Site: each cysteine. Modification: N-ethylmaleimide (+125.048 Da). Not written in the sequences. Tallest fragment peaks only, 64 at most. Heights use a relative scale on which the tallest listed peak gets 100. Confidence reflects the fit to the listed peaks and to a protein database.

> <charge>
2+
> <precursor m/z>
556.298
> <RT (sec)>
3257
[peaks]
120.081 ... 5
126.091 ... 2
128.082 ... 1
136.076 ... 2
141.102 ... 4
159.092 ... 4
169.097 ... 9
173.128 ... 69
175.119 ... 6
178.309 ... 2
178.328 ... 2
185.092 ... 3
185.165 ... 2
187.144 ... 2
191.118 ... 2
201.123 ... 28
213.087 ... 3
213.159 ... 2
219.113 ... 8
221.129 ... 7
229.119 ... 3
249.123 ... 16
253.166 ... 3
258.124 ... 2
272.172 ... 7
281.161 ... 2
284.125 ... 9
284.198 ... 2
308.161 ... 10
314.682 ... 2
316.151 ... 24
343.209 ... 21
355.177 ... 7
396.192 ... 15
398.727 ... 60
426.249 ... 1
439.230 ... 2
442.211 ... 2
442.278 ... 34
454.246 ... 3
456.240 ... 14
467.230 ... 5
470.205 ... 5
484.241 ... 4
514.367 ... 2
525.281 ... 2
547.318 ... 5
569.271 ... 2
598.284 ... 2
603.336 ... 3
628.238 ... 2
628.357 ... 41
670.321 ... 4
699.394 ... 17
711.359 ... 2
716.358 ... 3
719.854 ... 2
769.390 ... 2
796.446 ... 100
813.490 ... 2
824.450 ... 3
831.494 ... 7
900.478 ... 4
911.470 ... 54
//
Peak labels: 175.119 y1, 272.172 y2, 343.209 y3, 442.278 y4, 628.357 y5, 314.682 y5(2+), 699.394 y6, 796.446 y7, 398.727 y7(2+), 911.470 y8, 456.240 y8(2+), 201.123 b2, 316.151 b3, 484.241 b5, 670.321 b6, 769.390 b7, 173.128 a2, 141.102 PA-28 internal, 169.097 PA internal, 185.092 DP-28 internal, 213.087 DP internal, 229.119 LD internal, 258.124 AW internal, 284.125 DPA internal, 355.177 PAW internal, 454.246 PAWV internal, 470.205 DPAW internal, 525.281 PAWVA internal, 159.092 imm W
First choice: SLDPAWVAPR
Est. probability: 0.99
Chemical formula: C51H78N14O14 | Cleavages seen: 8 of 9 | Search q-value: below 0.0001 | Residues the ladder does not order: S1-L2

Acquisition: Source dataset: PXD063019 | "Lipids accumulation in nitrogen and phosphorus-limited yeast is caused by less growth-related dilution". Organisms in this study: Yarrowia lipolytica and Rhodotorula toruloides. Sample details: strain: IFO0880; material: cells; method: label-free data-dependent acquisition, Orbitrap Fusion Lumos. The digestion used trypsin. Ions fragmented via HCD.